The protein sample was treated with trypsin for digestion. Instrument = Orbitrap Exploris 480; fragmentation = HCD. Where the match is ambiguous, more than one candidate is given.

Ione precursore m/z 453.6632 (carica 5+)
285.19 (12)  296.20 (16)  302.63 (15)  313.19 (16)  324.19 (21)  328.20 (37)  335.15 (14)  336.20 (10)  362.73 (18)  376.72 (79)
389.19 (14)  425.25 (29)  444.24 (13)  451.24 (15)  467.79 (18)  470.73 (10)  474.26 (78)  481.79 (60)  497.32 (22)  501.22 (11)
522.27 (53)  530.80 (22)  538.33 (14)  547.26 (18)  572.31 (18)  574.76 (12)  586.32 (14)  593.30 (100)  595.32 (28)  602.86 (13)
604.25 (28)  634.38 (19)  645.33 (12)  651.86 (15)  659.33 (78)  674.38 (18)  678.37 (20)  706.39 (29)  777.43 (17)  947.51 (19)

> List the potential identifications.
RKLEGAPPLLELPTDHPRPK (very strong)

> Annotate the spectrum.
328.20 (b6^2), 376.72 (b7^2), 425.25 (b8^2), 474.26 (y8^2), 481.79 (b9^2), 497.32 (y4), 530.80 (y9^2), 538.33 (b10^2), 586.32 (y10-18^2), 595.32 (y10^2), 602.86 (b11^2), 634.38 (y5), 651.86 (y11^2), 674.38 (b18^3), 947.51 (y8)

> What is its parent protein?
Non-ribosomal peptide synthetase (MXAN_4296, Q1D4F2), residues 267 to 286.

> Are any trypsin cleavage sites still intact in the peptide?
The missed-cleavage count is 2, with no cut after R1 and K2.